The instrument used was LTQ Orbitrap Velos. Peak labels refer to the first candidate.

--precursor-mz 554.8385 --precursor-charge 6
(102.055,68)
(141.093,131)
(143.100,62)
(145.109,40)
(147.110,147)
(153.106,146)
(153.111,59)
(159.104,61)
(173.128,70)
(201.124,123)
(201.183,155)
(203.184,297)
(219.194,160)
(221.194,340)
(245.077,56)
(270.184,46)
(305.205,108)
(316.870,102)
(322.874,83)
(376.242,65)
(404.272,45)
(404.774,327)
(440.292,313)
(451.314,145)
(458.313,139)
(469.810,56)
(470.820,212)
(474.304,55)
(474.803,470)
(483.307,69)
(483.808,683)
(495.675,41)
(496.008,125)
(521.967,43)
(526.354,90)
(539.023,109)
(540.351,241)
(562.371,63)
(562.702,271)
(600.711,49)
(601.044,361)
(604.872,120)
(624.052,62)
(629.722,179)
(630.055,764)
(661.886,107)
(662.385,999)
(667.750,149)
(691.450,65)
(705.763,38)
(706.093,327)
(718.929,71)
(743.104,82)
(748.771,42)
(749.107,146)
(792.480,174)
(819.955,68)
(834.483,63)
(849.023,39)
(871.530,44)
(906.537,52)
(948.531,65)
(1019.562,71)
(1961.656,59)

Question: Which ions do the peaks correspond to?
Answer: imm E at 102.055, SI-CO internal at 173.128, SI internal at 201.124, ED internal at 245.077, whole tag at 305.205, b1 at 376.242, b2++ at 404.774, b3++ at 440.292, y1 at 451.314, y4+++ at 458.313, y3++ at 470.820, b4-H2O++ at 474.803, b4++ at 483.808, y5+++ at 496.008, y6+++ at 539.023, b5++ at 540.351, y7+++ at 562.702, y8+++ at 601.044, b6++ at 604.872, y9+++ at 630.055, b7++ at 662.385, y10+++ at 667.750, y11+++ at 706.093, b8++ at 718.929, y12+++ at 749.107, b10++ at 819.955

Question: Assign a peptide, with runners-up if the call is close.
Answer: [iTRAQ8plex]-AK[iTRAQ8plex]ASIEDLSDAELK[iTRAQ8plex]GK[iTRAQ8plex]K[iTRAQ8plex] (confident, 99%)

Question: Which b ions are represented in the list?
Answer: b1, b2, b3, b4, b5, b6, b7, b8 and b10.

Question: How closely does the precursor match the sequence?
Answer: The mass error is -5.4 ppm, as the calculated m/z is 554.8415.

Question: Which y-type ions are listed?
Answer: y1, y3, y4, y5, y6, y7, y8, y9, y10, y11 and y12.